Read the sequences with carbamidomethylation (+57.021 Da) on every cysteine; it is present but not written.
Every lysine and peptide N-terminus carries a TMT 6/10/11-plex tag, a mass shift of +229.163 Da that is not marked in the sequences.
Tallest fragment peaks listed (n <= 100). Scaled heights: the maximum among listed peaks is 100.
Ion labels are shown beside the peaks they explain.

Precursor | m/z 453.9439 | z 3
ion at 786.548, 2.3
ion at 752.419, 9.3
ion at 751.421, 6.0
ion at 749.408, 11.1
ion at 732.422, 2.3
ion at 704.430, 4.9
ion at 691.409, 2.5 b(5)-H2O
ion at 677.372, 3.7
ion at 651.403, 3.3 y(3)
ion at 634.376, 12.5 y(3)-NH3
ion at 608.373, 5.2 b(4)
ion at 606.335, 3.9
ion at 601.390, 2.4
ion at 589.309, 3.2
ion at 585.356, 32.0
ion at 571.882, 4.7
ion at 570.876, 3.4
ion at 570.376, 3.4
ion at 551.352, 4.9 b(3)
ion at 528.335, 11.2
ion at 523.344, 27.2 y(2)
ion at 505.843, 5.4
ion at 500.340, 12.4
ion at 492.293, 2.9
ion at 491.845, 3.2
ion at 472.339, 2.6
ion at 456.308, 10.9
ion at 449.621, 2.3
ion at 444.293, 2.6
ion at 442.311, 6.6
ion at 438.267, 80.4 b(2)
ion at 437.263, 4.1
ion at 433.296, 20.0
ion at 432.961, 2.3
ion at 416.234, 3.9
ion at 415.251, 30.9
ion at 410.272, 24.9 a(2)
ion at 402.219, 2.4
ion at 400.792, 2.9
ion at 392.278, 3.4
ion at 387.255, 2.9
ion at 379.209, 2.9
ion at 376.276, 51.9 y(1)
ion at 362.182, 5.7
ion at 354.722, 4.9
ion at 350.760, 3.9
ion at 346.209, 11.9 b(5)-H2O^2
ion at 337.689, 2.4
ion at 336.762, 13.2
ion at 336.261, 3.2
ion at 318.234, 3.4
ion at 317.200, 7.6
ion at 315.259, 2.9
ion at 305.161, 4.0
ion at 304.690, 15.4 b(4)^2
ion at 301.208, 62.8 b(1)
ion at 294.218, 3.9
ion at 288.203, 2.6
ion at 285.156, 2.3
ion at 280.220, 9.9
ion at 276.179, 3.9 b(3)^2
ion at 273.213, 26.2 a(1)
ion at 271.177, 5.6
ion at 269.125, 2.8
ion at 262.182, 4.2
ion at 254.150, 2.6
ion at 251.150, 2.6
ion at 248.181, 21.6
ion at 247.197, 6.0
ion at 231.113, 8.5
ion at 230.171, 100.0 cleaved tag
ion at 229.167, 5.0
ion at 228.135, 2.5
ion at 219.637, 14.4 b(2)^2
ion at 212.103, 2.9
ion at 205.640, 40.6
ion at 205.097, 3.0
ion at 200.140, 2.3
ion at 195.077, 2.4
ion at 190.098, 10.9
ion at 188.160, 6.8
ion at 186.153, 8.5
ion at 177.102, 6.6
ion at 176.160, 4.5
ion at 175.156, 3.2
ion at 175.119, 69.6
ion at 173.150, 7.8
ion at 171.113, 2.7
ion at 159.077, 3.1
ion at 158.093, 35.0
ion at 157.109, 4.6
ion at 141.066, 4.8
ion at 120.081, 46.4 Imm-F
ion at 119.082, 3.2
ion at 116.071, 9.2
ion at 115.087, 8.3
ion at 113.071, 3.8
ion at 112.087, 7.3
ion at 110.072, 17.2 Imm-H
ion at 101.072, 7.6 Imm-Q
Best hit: AHLGTQFK [very high]
PTMs: only the fixed ones; Chemical formula: C57[13C]8H104N14[15N]2O15; Monoisotopic mass: 1358.8076 Da; Error: +1.7 ppm; Explained intensity: 46%; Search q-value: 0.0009; Source protein: 40S ribosomal protein S23 (EMIHUDRAFT_433073, R1BDA5); Position in protein: 32-39; Protein's organism: Emiliania huxleyi; Precursor neutral mass: 1358.810 Da; Order taken from the database: none

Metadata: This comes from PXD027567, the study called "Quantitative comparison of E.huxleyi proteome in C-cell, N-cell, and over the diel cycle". Sample from Emiliania huxleyi. The protease used was trypsin. Recorded with HCD fragmentation (instrument: Q Exactive HF).